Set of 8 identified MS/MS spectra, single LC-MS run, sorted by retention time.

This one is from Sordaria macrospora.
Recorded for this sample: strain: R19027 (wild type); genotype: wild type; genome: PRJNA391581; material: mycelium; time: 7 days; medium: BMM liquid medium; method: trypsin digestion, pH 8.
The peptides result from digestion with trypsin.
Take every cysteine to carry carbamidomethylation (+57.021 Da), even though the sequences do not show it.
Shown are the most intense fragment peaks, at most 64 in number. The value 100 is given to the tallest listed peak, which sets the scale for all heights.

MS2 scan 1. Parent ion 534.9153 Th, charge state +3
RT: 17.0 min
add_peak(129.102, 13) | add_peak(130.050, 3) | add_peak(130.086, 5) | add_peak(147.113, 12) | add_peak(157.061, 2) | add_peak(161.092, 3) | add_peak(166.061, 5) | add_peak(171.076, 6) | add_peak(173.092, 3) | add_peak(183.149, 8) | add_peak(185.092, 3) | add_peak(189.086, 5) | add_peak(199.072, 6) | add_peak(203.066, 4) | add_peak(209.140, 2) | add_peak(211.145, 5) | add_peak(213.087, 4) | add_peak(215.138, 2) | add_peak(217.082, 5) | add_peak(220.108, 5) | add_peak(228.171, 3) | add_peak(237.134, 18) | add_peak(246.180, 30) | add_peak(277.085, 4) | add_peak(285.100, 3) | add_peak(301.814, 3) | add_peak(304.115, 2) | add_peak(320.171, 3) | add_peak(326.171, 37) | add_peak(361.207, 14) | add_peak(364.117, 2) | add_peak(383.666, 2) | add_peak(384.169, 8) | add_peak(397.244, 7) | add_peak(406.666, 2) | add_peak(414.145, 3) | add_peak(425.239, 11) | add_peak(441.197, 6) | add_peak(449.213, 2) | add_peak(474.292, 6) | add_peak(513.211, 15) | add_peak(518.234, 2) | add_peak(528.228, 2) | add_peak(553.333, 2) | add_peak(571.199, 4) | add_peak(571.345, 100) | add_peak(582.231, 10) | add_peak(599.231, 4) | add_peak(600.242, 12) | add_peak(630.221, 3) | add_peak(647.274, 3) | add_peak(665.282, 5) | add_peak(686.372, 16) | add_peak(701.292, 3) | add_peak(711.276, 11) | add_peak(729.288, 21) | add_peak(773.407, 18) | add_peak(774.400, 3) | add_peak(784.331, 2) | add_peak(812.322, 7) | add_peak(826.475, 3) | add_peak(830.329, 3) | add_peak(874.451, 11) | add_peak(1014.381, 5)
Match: VHM[Oxidation]ESETSDPIDVK
Confidence: 0.99
Calculated monoisotopic mass: 1601.7243 Da
Error: -0.1 ppm
Share of listed intensity explained: 88%
Backbone bonds with an ion: 12 of 13
Order not shown by the fragments: V1-H2
Fragment annotation: 129.102 is y1-H2O; 130.086 is y1-NH3; 147.113 is y1; 161.092 is int TS-CO; 171.076 is int TS-H2O; 183.149 is int PI-CO; 185.092 is int DP-CO; 189.086 is int TS; 199.072 is int ES-H2O; 203.066 is int SD; 209.140 is a2; 211.145 is int PI; 213.087 is int DP; 217.082 is int ES; 228.171 is y2-H2O; 237.134 is b2; 246.180 is y2; 277.085 is int M[Oxidation]E; 285.100 is int HM[Oxidation]; 304.115 is int TSD; 320.171 is b3-CH4SO; 326.171 is int DPI; 361.207 is y3; 364.117 is int M[Oxidation]ES; 384.169 is b3; 406.666 is b7-H2O(2+); 414.145 is int HM[Oxidation]E; 425.239 is int PIDV; 441.197 is int DPID; 449.213 is b4-CH4SO; 474.292 is y4; 513.211 is b4; 553.333 is y5-H2O; 571.345 is y5; 582.231 is b5-H2O; 600.242 is b5; 686.372 is y6; 701.292 is a6; 711.276 is b6-H2O; 729.288 is b6; 773.407 is y7; 812.322 is b7-H2O; 830.329 is b7; 874.451 is y8; 1014.381 is b9-H2O

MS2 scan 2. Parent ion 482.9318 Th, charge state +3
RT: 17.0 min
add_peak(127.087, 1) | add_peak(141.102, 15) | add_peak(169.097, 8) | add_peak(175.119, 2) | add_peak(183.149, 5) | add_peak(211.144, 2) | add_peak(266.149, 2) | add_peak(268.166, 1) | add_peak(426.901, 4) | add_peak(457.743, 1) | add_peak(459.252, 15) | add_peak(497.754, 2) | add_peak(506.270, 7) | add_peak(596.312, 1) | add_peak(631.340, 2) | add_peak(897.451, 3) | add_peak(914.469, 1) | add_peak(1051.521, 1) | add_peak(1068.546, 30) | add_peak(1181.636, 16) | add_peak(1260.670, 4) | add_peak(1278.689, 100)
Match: APPLGPPGSGRPSTR
Confidence: 0.90
Calculated monoisotopic mass: 1445.7739 Da
Error: -0.2 ppm
Share of listed intensity explained: 98%
Backbone bonds with an ion: 7 of 14
Order not shown by the fragments: P7-T14
Fragment annotation: 141.102 is a2; 169.097 is b2; 175.119 is y1; 183.149 is int PL-CO; 211.144 is int PL; 266.149 is b3; 268.166 is int PLG; 426.901 is y13(3+); 457.743 is y9(2+); 459.252 is y14(3+); 497.754 is y10-NH3(2+); 506.270 is y10(2+); 631.340 is y13-NH3(2+); 897.451 is y9-NH3; 1051.521 is y11-NH3; 1068.546 is y11; 1181.636 is y12; 1260.670 is y13-H2O; 1278.689 is y13

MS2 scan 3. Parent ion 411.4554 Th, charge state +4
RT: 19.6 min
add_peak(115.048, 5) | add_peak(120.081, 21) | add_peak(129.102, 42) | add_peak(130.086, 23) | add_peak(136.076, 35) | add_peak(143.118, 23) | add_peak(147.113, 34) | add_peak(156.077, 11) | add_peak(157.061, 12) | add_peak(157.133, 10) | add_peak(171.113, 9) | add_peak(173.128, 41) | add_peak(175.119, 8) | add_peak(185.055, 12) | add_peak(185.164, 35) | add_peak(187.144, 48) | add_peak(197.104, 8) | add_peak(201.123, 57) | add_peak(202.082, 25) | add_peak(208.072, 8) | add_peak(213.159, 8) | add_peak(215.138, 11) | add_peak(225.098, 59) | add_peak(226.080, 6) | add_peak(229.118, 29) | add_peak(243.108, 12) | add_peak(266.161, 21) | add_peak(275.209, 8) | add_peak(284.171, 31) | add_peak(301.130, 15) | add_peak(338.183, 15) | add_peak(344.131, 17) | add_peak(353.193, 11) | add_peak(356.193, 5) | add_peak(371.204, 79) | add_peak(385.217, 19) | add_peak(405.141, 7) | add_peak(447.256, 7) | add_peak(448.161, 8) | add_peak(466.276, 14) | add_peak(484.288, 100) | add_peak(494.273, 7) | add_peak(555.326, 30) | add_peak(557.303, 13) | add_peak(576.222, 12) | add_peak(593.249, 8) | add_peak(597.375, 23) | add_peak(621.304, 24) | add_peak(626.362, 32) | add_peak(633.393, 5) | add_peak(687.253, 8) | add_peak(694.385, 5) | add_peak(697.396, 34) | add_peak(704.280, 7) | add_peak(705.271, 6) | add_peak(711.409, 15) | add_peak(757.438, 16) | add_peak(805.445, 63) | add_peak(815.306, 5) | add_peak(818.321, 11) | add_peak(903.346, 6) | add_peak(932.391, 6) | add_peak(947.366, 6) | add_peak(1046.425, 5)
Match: VEYHM[Oxidation]QQNLLSHK
Confidence: 0.99
Calculated monoisotopic mass: 1641.7933 Da
Error: -0.5 ppm
Share of listed intensity explained: 44%
Backbone bonds with an ion: 7 of 12
Order not shown by the fragments: V1-E2, Y3-Q7
Fragment annotation: 129.102 is y1-H2O; 130.086 is y1-NH3; 136.076 is immonium Y; 147.113 is y1; 201.123 is a2; 229.118 is b2; 266.161 is y2-H2O; 284.171 is y2; 338.183 is int LSH; 353.193 is y3-H2O; 356.193 is int QNL; 371.204 is y3; 448.161 is int YHM[Oxidation]; 466.276 is y4-H2O; 484.288 is y4; 576.222 is int YHM[Oxidation]Q; 597.375 is y5; 694.385 is y6-NH3; 711.409 is y6; 932.391 is b7; 1046.425 is b8

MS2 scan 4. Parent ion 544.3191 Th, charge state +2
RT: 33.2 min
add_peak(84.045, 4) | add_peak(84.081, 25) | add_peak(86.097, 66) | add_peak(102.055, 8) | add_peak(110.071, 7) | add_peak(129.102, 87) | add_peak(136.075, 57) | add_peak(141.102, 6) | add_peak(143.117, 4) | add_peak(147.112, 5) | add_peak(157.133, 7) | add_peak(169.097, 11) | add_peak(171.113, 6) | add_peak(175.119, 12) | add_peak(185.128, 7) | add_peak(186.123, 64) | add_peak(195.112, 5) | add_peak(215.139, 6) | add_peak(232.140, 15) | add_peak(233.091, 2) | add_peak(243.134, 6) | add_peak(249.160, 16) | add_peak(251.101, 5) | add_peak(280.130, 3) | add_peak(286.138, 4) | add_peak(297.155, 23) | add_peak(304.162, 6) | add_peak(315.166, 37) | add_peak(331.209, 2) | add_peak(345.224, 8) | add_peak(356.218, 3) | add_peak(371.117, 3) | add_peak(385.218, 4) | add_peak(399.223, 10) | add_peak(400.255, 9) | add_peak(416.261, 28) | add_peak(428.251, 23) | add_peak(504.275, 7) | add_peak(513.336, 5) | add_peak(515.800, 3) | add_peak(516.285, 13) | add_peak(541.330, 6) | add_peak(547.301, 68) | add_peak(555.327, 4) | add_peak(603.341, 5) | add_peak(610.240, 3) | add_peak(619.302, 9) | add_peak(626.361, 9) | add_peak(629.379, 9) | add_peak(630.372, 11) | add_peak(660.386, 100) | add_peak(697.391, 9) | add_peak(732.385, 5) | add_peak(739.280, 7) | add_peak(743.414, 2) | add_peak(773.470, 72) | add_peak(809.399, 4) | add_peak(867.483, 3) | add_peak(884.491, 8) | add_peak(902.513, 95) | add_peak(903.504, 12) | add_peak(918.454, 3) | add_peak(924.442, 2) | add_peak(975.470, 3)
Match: GKEILMAIGR
Confidence: 0.99
Calculated monoisotopic mass: 1086.6219 Da
Error: +1.6 ppm
Share of listed intensity explained: 67%
Backbone bonds with an ion: 8 of 9
Order not shown by the fragments: G1-K2
Fragment annotation: 84.045 is immonium E-H2O; 84.081 is immonium K-NH3; 86.097 is immonium L/I; 102.055 is immonium E; 143.117 is int IG-CO; 157.133 is int AI-CO; 169.097 is b2-NH3; 171.113 is int IG; 175.119 is y1; 185.128 is int AI; 186.123 is b2; 215.139 is int EI-CO; 232.140 is y2; 243.134 is int EI; 297.155 is b3-H2O; 315.166 is b3; 345.224 is y3; 356.218 is int EIL; 400.255 is a4; 416.261 is y4; 428.251 is b4; 513.336 is a5; 541.330 is b5; 547.301 is y5; 660.386 is y6; 743.414 is b7; 773.470 is y7; 902.513 is y8

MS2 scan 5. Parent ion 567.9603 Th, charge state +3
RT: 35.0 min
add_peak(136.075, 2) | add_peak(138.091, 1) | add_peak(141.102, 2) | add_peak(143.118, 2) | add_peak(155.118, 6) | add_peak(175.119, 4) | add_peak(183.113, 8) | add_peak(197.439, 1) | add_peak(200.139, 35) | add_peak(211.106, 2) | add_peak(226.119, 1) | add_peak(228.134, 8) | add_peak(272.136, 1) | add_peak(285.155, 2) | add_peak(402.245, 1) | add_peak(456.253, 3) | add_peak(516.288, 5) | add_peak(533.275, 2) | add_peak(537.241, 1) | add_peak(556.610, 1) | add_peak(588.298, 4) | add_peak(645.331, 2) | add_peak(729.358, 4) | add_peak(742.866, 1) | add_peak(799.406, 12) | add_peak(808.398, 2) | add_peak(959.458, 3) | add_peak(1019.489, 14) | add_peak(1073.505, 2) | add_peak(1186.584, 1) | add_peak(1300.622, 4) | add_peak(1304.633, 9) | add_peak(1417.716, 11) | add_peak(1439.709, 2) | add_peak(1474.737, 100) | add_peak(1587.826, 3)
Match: NLGLERPNYENLNR
Confidence: 0.99
Calculated monoisotopic mass: 1700.8594 Da
Error: -0.2 ppm
Share of listed intensity explained: 83%
Backbone bonds with an ion: 11 of 13
Order not shown by the fragments: P7-N8, L12-N13
Fragment annotation: 136.075 is immonium Y; 175.119 is y1; 200.139 is a2; 211.106 is b2-NH3; 228.134 is b2; 272.136 is y2-NH3; 285.155 is b3; 402.245 is y3; 456.253 is int GLER; 516.288 is y4; 588.298 is y9(2+); 645.331 is y5; 729.358 is y12-NH3(2+); 808.398 is y6; 1019.489 is y8; 1186.584 is b10; 1300.622 is b11; 1304.633 is y10; 1417.716 is y11; 1474.737 is y12; 1587.826 is y13

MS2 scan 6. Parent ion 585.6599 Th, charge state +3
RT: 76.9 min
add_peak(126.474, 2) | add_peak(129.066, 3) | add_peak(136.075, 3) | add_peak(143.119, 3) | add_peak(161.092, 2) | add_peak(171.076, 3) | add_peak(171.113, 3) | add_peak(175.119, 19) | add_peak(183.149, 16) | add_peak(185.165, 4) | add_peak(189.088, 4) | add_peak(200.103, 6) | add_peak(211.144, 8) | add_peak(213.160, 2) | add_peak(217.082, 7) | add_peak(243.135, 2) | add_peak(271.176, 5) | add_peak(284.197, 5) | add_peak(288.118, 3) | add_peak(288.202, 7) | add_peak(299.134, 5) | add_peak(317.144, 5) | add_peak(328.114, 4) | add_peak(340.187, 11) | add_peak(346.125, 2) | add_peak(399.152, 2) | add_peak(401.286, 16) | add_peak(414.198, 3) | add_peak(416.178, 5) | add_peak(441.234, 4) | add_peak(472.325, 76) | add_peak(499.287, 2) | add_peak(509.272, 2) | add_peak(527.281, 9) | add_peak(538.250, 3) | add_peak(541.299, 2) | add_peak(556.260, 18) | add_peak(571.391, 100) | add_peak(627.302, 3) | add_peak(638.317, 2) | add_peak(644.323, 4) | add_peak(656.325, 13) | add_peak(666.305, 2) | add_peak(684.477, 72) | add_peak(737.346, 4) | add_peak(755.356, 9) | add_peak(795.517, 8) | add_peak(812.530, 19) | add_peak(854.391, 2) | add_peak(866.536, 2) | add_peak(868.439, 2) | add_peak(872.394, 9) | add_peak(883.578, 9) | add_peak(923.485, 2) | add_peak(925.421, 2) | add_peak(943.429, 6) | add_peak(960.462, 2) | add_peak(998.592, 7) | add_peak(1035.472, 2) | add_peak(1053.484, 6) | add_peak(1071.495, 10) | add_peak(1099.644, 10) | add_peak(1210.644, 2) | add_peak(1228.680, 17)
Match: TSQPIETDAQLVALLR
Confidence: 0.99
Calculated monoisotopic mass: 1753.9574 Da
Error: +0.3 ppm
Share of listed intensity explained: 92%
Backbone bonds with an ion: 14 of 15
Order not shown by the fragments: T1-S2
Fragment annotation: 143.119 is int VA-CO; 161.092 is a2; 171.076 is b2-H2O; 171.113 is int VA; 175.119 is y1; 183.149 is int PI-CO; 185.165 is int LV-CO; 189.088 is b2; 200.103 is int AQ; 211.144 is int PI; 213.160 is int LV; 217.082 is int TD; 243.135 is int IE; 271.176 is y2-NH3; 284.197 is int LVA; 288.118 is int TDA; 288.202 is y2; 299.134 is b3-H2O; 317.144 is b3; 328.114 is int ETD-H2O; 340.187 is int PIE; 346.125 is int ETD; 401.286 is y3; 414.198 is b4; 416.178 is int TDAQ; 441.234 is int PIET; 472.325 is y4; 499.287 is a5; 509.272 is b5-H2O; 527.281 is b5; 556.260 is int PIETD; 571.391 is y5; 638.317 is b6-H2O; 656.325 is b6; 684.477 is y6; 795.517 is y7-NH3; 812.530 is y7; 854.391 is b8-H2O; 866.536 is y8-NH3; 872.394 is b8; 883.578 is y8; 925.421 is b9-H2O; 943.429 is b9; 998.592 is y9; 1053.484 is b10-H2O; 1071.495 is b10; 1099.644 is y10; 1228.680 is y11

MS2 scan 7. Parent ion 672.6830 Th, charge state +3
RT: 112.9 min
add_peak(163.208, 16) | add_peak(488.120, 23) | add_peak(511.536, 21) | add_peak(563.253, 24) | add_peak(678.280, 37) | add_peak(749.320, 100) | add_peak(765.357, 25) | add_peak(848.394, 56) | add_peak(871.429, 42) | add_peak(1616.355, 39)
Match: LISDVVDELLAVADAQGCK
Confidence: 0.90
Calculated monoisotopic mass: 2015.0245 Da
Error: +1.3 ppm
Share of listed intensity explained: 68%
Backbone bonds with an ion: 5 of 18
Order not shown by the fragments: L1-E8, L9-A11, A15-K19
Fragment annotation: 563.253 is y5; 678.280 is y6; 749.320 is y7; 848.394 is y8; 871.429 is b8

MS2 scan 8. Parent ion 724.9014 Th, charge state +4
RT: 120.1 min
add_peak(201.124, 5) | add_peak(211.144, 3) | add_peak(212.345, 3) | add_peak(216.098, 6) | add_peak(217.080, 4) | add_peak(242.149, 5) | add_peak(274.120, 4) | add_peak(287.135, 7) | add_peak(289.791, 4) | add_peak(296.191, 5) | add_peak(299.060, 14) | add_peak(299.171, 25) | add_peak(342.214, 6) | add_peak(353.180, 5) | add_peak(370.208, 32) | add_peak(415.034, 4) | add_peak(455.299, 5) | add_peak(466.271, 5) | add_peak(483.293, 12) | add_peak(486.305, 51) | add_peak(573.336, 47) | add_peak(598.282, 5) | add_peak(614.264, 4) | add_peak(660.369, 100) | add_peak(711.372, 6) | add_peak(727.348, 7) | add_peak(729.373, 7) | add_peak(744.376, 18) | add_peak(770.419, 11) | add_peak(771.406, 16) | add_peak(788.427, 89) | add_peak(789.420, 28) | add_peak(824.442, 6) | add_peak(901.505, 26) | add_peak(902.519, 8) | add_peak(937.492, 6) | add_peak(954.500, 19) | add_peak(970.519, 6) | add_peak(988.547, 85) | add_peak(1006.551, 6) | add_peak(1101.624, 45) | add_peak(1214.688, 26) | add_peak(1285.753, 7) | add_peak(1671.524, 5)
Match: ALNALCTPLISELNTALLSLQSSPTIR
Confidence: 0.99
Calculated monoisotopic mass: 2895.5739 Da
Error: +0.9 ppm
Share of listed intensity explained: 83%
Backbone bonds with an ion: 13 of 26
Order not shown by the fragments: A1-N3, C6-T7, P8-L9, I10-T15, A16-L17, P24-R27
Fragment annotation: 201.124 is int IS; 211.144 is int PL; 216.098 is int NT; 217.080 is int SE; 242.149 is int LQ; 274.120 is int LC; 287.135 is int NTA; 299.171 is b3; 342.214 is a4; 353.180 is b4-NH3; 370.208 is b4; 455.299 is a5; 466.271 is b5-NH3; 483.293 is b5; 486.305 is y4; 573.336 is y5; 660.369 is y6; 727.348 is b7-NH3; 744.376 is b7; 770.419 is y7-H2O; 771.406 is y7-NH3; 788.427 is y7; 901.505 is y8; 937.492 is b9-NH3; 954.500 is b9; 970.519 is y9-H2O; 988.547 is y9; 1101.624 is y10; 1285.753 is y12